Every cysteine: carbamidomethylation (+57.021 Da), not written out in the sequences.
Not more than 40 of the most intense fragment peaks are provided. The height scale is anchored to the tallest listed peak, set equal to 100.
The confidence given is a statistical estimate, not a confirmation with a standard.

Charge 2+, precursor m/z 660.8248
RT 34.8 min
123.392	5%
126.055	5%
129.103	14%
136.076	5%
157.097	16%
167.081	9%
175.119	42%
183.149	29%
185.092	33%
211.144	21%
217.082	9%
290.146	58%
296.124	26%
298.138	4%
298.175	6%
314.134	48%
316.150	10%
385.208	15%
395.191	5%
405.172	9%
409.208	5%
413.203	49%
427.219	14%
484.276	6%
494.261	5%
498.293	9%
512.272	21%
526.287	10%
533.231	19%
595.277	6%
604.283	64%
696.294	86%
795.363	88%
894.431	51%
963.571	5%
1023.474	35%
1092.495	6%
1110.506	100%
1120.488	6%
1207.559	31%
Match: IPSEVVYQDDR
Confidence: 99%
Also possible: -
Molecular formula: C57H89N15O21; Monoisotopic mass: 1319.6357 Da; Matched intensity: 93%; Cleavages seen: 10 of 10; Precursor neutral mass: 1319.635 Da; Residues the ladder does not order: none
What each peak is:
136.076  Imm-Y
157.097  internal PS-CO
167.081  internal PS-H2O
175.119  y1
183.149  a2
185.092  internal PS
211.144  b2
217.082  internal SE
290.146  y2
296.124  internal PSE-H2O
298.138  internal SEV-H2O
298.175  b3
314.134  internal PSE
316.150  internal SEV
405.172  y3
409.208  b4-H2O
413.203  internal PSEV
427.219  b4
498.293  a5
512.272  internal PSEVV
526.287  b5
533.231  y4
595.277  y10-H2O++
604.283  y10++
696.294  y5
795.363  y6
894.431  y7
1023.474  y8
1092.495  y9-H2O
1110.506  y9
1207.559  y10

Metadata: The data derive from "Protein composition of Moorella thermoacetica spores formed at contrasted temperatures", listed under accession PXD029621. The sample material stems from Moorella thermoacetica ATCC 39073. Experimental condition: strain: ATCC 39073; material: spores; treatment: sporulation at 55 °C; medium: meat liver agar; extract: total spore protein extract. Digested with trypsin. The measurements used Exactive Plus as the mass spectrometer and HCD for fragmentation.